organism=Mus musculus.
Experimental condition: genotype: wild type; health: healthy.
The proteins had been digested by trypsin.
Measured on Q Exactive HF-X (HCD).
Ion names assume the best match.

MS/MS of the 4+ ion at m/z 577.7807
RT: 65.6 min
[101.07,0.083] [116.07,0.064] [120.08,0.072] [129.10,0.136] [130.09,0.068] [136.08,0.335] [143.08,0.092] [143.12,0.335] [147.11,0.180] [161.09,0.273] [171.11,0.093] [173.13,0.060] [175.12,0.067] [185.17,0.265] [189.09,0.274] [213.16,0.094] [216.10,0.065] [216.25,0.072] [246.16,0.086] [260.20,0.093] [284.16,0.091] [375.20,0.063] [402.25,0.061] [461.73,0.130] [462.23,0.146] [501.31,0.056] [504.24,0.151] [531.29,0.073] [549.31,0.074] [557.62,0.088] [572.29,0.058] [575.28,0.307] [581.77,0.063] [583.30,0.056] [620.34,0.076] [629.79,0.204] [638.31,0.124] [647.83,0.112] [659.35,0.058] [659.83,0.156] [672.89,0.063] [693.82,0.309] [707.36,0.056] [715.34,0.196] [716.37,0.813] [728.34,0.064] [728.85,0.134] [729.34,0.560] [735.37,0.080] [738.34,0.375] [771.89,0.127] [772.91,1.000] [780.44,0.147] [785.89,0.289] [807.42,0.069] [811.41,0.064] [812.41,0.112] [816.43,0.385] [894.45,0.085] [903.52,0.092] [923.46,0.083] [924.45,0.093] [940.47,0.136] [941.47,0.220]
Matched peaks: 175.12: y1, 246.16: y2, 375.20: y3, 504.24: y4, 575.28: y5, 738.34: y6, 461.73: y8 2+, 572.29: b9 2+, 629.79: b10 2+, 693.82: b11 2+, 729.34: b12 2+, 785.89: b13 2+, 173.13: a2, 101.07: Imm-Q, 136.08: Imm-Y
Ranked matches:
1. LSREDRWAEDQALYAEEAR | 99%
Modified residues: none | Formula: C98H150N30O35 | Theoretical neutral mass: 2307.0880 Da | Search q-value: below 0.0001 | Source protein: Synemin (Synm, Q70IV5) | Position in protein: 47-65 | Neutral mass: 2307.094 Da